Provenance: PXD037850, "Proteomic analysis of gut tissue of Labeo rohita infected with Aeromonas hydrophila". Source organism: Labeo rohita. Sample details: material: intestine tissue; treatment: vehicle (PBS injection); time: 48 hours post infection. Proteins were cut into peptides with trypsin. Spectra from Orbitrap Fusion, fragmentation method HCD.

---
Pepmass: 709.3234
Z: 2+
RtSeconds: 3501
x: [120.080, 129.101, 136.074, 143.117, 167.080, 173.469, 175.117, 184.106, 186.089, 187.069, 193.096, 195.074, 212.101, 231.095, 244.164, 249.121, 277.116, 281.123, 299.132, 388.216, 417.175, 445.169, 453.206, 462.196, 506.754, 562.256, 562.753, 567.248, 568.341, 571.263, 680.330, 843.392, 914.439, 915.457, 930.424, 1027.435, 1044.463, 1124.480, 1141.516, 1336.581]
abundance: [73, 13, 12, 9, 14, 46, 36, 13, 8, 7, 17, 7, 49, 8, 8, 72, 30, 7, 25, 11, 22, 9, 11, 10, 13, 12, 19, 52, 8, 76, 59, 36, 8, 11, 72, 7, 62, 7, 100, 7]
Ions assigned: 1141.516 is y9 | 571.263 is y9(2+) | 120.080 is immonium F | 930.424 is y7 | 249.121 is a2 | 1044.463 is y8 | 680.330 is y5 | 567.248 is y4 | 212.101 is PN internal | 175.117 is y1 | 843.392 is y6 | 277.116 is b2 | 299.132 is PNS internal | 562.753 is y9-17(2+) | 184.106 is PN-28 internal | 136.074 is immonium Y | 562.256 is y9-18(2+) | 453.206 is y3 | 462.196 is PNSY internal | 1027.435 is y8-17 | 281.123 is PNS-18 internal
Peptide matches:
1) FEPNSYINYDR [99%]
Modifications: none
Calculated monoisotopic mass: 1416.6310 Da
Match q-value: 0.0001
Neutral mass: 1416.632 Da